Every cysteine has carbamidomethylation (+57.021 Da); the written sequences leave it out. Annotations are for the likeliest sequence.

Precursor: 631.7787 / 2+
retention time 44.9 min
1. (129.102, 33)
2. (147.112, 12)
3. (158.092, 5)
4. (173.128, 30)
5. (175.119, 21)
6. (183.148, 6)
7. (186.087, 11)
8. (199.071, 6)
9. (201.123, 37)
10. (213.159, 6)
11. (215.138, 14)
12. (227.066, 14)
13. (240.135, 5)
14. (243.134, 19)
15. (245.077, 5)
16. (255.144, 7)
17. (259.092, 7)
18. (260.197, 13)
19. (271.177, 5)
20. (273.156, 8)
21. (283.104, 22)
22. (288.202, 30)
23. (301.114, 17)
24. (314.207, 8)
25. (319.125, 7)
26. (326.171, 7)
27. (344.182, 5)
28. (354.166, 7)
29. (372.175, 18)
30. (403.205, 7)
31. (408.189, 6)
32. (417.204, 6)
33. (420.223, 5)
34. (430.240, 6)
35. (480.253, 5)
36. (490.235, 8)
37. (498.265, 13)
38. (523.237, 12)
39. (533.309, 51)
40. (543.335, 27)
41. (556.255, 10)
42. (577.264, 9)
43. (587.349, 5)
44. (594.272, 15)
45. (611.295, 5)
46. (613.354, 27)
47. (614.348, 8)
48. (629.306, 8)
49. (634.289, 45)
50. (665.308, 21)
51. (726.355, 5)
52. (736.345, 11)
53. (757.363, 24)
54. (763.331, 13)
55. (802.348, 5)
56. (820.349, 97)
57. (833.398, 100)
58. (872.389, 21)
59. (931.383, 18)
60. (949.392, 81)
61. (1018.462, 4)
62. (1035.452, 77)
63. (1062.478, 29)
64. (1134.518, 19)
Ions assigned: 147.112 -> y1 +K; 523.237 -> y4 +NMM; 594.272 -> y5 +A; 665.308 -> y6 +A; 736.345 -> y7 +A; 833.398 -> y8 +P; 417.204 -> y8 2+; 245.077 -> b2 +ED; 129.102 -> y1-H2O; 227.066 -> b2-H2O
First choice: EDGQPAAANMMK
Confidence: confident, 99%
Mods: none | Matched intensity: 19% | Cleavages seen: 7 of 11 | Measured neutral mass: 1261.543 Da | Stretches of unproven order: E1-D2, G3-Q4, N9-M11
Likely co-fragmented peptide: SLLEGEGSSGGGGR (2+, m/z 631.80): 175.119 -> y1; 201.123 -> b2; 314.207 -> b3; 403.205 -> y5; 490.235 -> y6; 577.264 -> y7; 634.289 -> y8; 763.331 -> y9; 820.349 -> y10; 949.392 -> y11; 1062.478 -> y12

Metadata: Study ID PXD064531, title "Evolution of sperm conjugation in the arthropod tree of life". The sample: organism: Cuerna striata; material: spermatostyles (pooled from several males); extract: SDS-PAGE gel slice, in-gel tryptic digest; fraction: gel slice 2. Proteolysis: trypsin. Mass spectrometer: Orbitrap Fusion Lumos.